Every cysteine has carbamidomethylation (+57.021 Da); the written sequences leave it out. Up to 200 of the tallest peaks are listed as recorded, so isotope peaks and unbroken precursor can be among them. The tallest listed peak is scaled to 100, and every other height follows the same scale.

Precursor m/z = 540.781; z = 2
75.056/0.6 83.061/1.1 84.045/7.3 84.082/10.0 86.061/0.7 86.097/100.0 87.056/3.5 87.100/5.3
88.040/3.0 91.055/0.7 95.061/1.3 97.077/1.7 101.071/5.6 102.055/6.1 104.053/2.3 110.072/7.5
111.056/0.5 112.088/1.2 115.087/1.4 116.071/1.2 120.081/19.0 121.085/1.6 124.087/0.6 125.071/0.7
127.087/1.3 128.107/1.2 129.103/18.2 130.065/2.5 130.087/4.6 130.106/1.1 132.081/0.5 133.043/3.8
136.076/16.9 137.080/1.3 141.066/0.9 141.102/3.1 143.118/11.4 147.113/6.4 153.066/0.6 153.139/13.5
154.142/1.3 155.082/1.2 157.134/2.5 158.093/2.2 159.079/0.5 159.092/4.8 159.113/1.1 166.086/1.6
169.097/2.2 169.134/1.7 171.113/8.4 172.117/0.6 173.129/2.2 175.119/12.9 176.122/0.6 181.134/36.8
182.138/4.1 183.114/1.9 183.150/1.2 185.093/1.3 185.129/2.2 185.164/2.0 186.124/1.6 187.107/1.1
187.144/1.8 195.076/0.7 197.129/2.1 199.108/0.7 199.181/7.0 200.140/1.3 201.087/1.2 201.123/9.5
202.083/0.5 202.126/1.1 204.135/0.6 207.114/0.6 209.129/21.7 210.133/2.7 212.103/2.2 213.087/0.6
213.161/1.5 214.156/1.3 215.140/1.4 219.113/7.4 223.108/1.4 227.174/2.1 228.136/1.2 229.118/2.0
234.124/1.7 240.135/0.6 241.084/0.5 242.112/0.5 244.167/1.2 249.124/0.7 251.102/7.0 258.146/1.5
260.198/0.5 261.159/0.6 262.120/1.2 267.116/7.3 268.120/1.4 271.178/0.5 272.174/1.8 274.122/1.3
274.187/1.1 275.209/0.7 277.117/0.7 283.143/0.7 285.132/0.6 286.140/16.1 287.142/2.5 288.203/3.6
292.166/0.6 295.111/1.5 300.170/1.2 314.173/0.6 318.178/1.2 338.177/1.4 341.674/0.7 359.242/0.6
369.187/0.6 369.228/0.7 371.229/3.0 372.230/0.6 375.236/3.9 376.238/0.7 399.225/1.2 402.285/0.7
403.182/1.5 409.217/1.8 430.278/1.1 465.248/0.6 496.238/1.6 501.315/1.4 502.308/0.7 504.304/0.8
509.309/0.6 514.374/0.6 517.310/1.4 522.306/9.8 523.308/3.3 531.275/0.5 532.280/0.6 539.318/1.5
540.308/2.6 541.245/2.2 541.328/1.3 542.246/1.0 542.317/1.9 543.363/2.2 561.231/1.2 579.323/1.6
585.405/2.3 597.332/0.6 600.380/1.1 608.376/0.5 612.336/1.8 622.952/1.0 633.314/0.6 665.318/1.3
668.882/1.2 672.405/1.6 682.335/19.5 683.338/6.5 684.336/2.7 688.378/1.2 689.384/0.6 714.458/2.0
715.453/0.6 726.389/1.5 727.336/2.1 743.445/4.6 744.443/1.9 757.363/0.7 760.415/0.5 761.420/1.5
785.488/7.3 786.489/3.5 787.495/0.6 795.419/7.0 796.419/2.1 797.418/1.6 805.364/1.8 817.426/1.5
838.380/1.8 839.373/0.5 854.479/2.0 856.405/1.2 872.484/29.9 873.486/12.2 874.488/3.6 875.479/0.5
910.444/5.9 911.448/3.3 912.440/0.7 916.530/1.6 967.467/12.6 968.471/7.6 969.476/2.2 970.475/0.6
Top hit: LGDICFSLR
ID confidence: almost certain
Modifications: only the fixed ones; Chemical formula: C47H77N13O14S; Theoretical neutral mass: 1079.5434 Da; Share of listed intensity explained: 42%; Bonds covered: 8 of 8; Neutral mass: 1079.547 Da
Labelled peaks:
mz,ion
175.119,y1
288.203,y2
375.236,y3
522.306,y4
682.335,y5
341.674,y5++
795.419,y6
910.444,y7
967.467,y8
171.113,b2
286.140,b3
399.225,b4
158.093,y1-NH3
271.178,y2-NH3
143.118,a2
258.146,a3
371.229,a4
173.129,SL-CO internal
183.114,SL-H2O internal
201.123,SL internal
229.118,DI internal
274.122,IC internal
86.097,imm(L/I)
88.040,imm(D)
112.088,imm(R-NH3)
120.081,imm(F)
133.043,imm(C(cam))
87.100,imm(L/I) 13C
121.085,imm(F) 13C
172.117,b2 13C
176.122,y1 13C
202.126,SL internal 13C
287.142,b3 13C
372.230,a4 13C
376.238,y3 13C
523.308,y4 13C
683.338,y5 13C
684.336,y5 13C2
796.419,y6 13C
797.418,y6 13C2
911.448,y7 13C
968.471,y8 13C
969.476,y8 13C2
970.475,y8 13C3

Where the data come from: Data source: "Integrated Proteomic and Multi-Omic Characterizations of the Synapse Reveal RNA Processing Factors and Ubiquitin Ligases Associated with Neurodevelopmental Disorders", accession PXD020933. The study's record names Homo sapiens and Mus musculus. Sample details: strain: hiPSC-derived induced neurons; material: induced neurons; time: 3 weeks; extract: postsynaptic density fraction. Proteolysis was carried out with trypsin. Instrument = Q Exactive; fragmentation = HCD.